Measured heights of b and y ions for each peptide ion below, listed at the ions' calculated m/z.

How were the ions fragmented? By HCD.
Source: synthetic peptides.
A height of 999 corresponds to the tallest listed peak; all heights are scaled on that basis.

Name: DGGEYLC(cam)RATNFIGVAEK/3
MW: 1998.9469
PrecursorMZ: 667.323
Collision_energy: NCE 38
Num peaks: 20
147.11 689 y1
173.06 999 b2
230.08 849 b3
276.16 430 y2
347.19 889 y3
359.12 310 b4
446.26 180 y4
503.28 919 y5
522.18 30 b5
616.37 330 y6
683.35 220 y12++
739.89 270 y13++
763.43 140 y7
821.42 250 y14++
877.48 140 y8
885.95 30 y15++
914.46 30 y16++
951.40 40 b8
1049.56 40 y10
1237.53 90 b11

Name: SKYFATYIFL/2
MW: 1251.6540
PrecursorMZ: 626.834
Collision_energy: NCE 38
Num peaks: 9
132.10 390 y1
216.13 220 b2
279.17 999 y2
379.20 190 b3
526.27 100 b4
597.30 150 b5
698.35 220 b6
861.41 310 b7
974.50 90 b8

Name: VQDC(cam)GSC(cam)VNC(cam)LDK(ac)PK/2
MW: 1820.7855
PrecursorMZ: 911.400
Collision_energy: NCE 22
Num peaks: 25
228.13 450 b2
244.17 719 y2
343.16 230 b3
414.27 460 y3
503.19 90 b4
529.30 260 y4
560.21 50 b5
642.38 180 y5
647.25 80 b6
740.32 210 y12++
797.84 999 y13++
802.41 190 y6
807.28 90 b7
861.87 450 y14++
906.34 240 b8
916.46 689 y7
1015.52 350 y8
1020.39 90 b9
1175.55 380 y9
1180.42 70 b10
1262.59 250 y10
1319.61 340 y11
1408.53 240 b12
1578.63 320 b13
1594.67 609 y13

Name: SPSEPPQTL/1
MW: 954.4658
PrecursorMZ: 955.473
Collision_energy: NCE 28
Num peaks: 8
401.17 30 b4
458.26 40 y4
498.22 50 b5
555.31 999 y5
595.27 10 b6
684.36 10 y6
723.33 50 b7
824.38 60 b8